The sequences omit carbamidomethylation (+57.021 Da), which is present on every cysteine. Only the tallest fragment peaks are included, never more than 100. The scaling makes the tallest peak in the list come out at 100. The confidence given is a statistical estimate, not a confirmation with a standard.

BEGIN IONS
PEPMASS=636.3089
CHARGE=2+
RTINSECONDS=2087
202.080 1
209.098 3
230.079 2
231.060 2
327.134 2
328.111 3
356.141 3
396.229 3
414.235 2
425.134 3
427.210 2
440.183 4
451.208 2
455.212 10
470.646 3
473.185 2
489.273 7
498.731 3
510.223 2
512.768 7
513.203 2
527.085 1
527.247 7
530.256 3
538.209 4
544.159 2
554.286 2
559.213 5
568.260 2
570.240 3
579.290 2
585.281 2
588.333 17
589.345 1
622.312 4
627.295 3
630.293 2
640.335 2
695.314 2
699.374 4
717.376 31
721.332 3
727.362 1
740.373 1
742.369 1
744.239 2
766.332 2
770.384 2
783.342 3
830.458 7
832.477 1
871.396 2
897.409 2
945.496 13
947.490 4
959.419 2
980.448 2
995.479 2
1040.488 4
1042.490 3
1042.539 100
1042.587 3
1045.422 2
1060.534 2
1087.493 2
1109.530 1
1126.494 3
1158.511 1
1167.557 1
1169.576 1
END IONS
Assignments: y4 at 489.273 | y5 at 588.333 | y6 at 717.376 | y7 at 830.458 | y8 at 945.496 | y9 at 1042.539 | y10++ at 579.290 | b2 at 230.079 | b3 at 327.134 | b7 at 783.342 | b8 at 897.409 | y6-H2O at 699.374 | y9-H2O++ at 512.768 | b4-NH3 at 425.134 | b5-NH3 at 538.209 | b7-NH3 at 766.332 | a2 at 202.080 | prec-H2O++ at 627.295 | internal PDIE at 455.212 | internal PDIEV at 554.286
Candidate peptides:
1. NDPDIEVNVEK | 99%
Molecular formula: C53H86N14O22 | Matched intensity: 65% | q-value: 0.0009 | Protein match: Chemotaxis protein MotB (SAMN05444388_11065, A0A1M5SNU0) | Location: 128-138 | Organism: Flavobacterium johnsoniae

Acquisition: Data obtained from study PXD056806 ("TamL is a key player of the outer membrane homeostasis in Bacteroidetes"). Taxonomy: Flavobacterium johnsoniae. Experimental condition: medium: CYE medium. The protein sample was treated with trypsin for digestion. The peptides were measured on timsTOF Pro.